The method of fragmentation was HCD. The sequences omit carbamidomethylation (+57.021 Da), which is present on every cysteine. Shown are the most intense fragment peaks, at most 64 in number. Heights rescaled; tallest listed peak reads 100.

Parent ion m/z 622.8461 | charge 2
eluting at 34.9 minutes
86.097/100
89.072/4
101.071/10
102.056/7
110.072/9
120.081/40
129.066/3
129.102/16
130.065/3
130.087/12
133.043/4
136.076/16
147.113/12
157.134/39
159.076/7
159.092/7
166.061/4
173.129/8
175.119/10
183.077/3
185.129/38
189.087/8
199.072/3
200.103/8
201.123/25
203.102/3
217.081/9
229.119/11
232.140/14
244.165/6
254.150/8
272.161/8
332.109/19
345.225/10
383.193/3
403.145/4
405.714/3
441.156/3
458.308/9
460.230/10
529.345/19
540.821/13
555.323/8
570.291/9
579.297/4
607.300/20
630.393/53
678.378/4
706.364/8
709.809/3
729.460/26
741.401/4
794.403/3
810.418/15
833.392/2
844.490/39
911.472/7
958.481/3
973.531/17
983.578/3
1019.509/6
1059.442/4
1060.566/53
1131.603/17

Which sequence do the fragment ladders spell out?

For precursor m/z 622.8461 and charge 2+: neutral mass 1243.678 Da.

y ions in order from the C-terminus, measured from water plus a proton (19.018):
y1 175.119: +156.101 = R
y2 232.140: +57.021 = G
y3 345.225: +113.085 = L/I
y4 458.308: +113.083 = L/I
y5 529.345: +71.037 = A
y6 630.393: +101.048 = T
y7 729.460: +99.067 = V
y8 844.490: +115.030 = D
y9 973.531: +129.041 = E
y10 1060.566: +87.035 = S
y11 1131.603: +71.037 = A
Gap between the last y ion and the whole peptide (MH+): 113.08 = L/I

b series, read from the N-terminus, beginning at a proton (1.007):
b2 185.129: +184.122 = possibly A + L/I
b3 272.161: +87.032 = S

Matched peptide: LASEDVTALLGR. Calculated mass: 1243.677 Da. The ladders do not distinguish L from I.

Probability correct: 0.99
Identified fragments: y1 at 175.119 | y2 at 232.140 | y3 at 345.225 | y4 at 458.308 | y5 at 529.345 | y6 at 630.393 | y7 at 729.460 | y8 at 844.490 | y9 at 973.531 | y10 at 1060.566 | y11 at 1131.603 | b2 at 185.129 | b3 at 272.161 | b3-H2O at 254.150 | b4-H2O at 383.193 | a2 at 157.134 | a3 at 244.165 | internal-AS at 159.076 | internal-VT-CO at 173.129 | internal-SE-CO at 189.087 | internal-SE-H2O at 199.072 | internal-VT at 201.123 | internal-SE at 217.081 | internal-SED at 332.109 | internal-ASED at 403.145 | L/I immonium at 86.097 | E immonium at 102.056